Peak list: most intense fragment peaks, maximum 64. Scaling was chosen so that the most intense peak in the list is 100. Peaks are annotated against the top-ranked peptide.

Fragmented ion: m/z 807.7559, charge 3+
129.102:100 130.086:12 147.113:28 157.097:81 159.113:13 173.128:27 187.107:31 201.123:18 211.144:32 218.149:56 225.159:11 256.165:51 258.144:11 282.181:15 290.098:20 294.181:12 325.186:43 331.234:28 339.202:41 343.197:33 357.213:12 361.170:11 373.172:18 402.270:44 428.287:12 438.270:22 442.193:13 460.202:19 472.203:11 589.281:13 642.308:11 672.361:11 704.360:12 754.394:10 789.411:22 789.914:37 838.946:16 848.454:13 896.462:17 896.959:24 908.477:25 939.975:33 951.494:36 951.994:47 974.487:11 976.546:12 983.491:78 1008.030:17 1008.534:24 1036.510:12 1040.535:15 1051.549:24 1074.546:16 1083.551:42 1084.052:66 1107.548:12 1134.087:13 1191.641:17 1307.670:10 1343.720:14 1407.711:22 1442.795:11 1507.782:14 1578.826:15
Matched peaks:
* 129.102 = a2
* 130.086 = y1-NH3
* 147.113 = y1
* 157.097 = b2
* 159.113 = int. VS-CO
* 187.107 = int. VS
* 201.123 = y2-NH3
* 218.149 = y2
* 256.165 = b3
* 258.144 = int. KE
* 290.098 = int. SSD
* 325.186 = b4-H2O
* 331.234 = y3
* 343.197 = b4
* 373.172 = int. SDVA
* 402.270 = y4
* 438.270 = b5-H2O
* 672.361 = y13-CH4SO^2+
* 704.360 = y13^2+
* 789.411 = y15^2+
* 789.914 = y15^2+ iso1
* 838.946 = y16^2+
* 848.454 = y8
* 896.462 = y17^2+
* 896.959 = y17^2+ iso1
* 939.975 = y18^2+
* 951.494 = y19-CH4SO^2+
* 951.994 = y19-CH4SO^2+ iso1
* 974.487 = y19-H2O^2+
* 976.546 = y9
* 983.491 = y19^2+
* 1051.549 = y21-CH4SO^2+
* 1074.546 = y21-H2O^2+
* 1083.551 = y21^2+
* 1084.052 = y21^2+ iso1
* 1191.641 = y11
* 1343.720 = y13-CH4SO
* 1407.711 = y13
Assignment: GVVSLSSDVAVTDSQKEM(ox)AVAIAK
Assignment confidence: very strong, 99%
Runners-up: nothing close
Precursor mass error: -0.4 ppm | Matched intensity: 74% | Cleavages seen: 16 of 23 | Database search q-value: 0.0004 | Observed mass: 2420.246 Da | Residues whose order the peaks leave open: G1-V2, A10-V11, T12-D13, S14-Q15, E17-V20

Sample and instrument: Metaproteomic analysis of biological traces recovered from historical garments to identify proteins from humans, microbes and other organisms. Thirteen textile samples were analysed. Sample conditions: material: biological traces on historical clothing; extract: SDS-PAGE single band, trypsin digest. Proteolytic enzyme: trypsin. MS/MS acquired on Orbitrap Astral.